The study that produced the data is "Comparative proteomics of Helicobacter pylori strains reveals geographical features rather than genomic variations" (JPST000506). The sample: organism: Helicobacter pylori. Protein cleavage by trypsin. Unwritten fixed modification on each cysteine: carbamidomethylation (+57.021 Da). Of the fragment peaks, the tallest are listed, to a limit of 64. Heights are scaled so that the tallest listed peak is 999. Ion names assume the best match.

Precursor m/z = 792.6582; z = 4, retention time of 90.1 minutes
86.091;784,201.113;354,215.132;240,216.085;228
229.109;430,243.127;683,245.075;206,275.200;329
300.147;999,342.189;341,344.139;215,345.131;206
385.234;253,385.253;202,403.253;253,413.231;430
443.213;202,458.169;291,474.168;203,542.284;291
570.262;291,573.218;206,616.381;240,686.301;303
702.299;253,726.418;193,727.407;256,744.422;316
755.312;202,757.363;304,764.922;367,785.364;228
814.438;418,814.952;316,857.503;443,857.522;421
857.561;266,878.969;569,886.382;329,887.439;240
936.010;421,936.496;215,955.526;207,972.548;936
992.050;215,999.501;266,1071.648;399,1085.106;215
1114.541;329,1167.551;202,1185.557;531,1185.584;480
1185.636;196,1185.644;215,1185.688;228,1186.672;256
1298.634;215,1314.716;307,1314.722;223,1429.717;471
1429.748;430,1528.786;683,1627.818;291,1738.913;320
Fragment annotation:
- y5, 616.381
- y6, 744.422
- y7, 857.522
- y8, 972.548
- y10, 1185.644
- y11, 1314.716
- y12, 1429.717
- y13, 1528.786
- y14++, 814.438
- y15++, 878.969
- y17++, 992.050
- b4, 413.231
- b7, 757.363
- b9, 999.501
- b10, 1114.541
- b11, 1185.557
- b12, 1298.634
- b16, 1738.913
- y3-H2O, 385.253
- y6-NH3, 727.407
- y8-NH3, 955.526
- b11-H2O, 1167.551
- internal EVVD, 443.213
ID: ADILSQEEIDALLEVVDENVDIQNVQKK, 99%
Elemental formula: C136H227N35O51
Calculated monoisotopic mass: 3166.6245 Da
Intensity explained: 38%
Neutral mass: 3166.604 Da